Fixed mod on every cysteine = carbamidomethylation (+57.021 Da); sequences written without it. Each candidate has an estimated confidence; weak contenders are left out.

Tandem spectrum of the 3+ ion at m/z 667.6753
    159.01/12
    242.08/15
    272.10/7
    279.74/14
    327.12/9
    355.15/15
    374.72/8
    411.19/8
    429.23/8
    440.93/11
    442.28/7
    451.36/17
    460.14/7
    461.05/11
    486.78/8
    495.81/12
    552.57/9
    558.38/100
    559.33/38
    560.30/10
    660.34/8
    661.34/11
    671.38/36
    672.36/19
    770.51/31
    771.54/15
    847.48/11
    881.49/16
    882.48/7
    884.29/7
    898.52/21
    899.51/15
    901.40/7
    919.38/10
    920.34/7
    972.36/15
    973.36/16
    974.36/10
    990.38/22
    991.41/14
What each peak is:
mz,ion
558.38,y6
559.33,y6 isotope
671.38,y7
770.51,y8
990.38,b8
898.52,y9
672.36,y7 isotope
881.49,y9-NH3
973.36,b8-NH3
972.36,b8-H2O
771.54,y8 isotope
991.41,b8 isotope
279.74,y6 2+
159.01,W immonium
495.81,b8 2+
440.93,y9-H2O 2+
974.36,b8-NH3 isotope
919.38,b7
552.57,b9 2+
429.23,b3
411.19,b3-H2O
460.14,b7 2+
882.48,y9-NH3 isotope
901.40,b7-H2O
920.34,b7 isotope
Candidate sequences:
1. ELWM(+15.99)DNNALQVLPGSIGK	0.99
PTMs: oxidation on M4; Molecular formula: C88H141N23O28S; Monoisotopic mass: 2000.0037 Da; Precursor error: +0.2 ppm; Bond coverage: 7 of 17; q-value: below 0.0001; Organism: Homo sapiens; Observed mass: 2000.004 Da; Order not shown by the fragments: E1-W3, M4-N7, P13-K18

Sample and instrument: Source organism: Homo sapiens. The sample: strain: HEK293T; material: cells; treatment: biotin; extract: streptavidin pull-down of biotinylated proteins. Digested with trypsin. Setup: Orbitrap Fusion, HCD. Fragment m/z values are accurate only to about 0.5.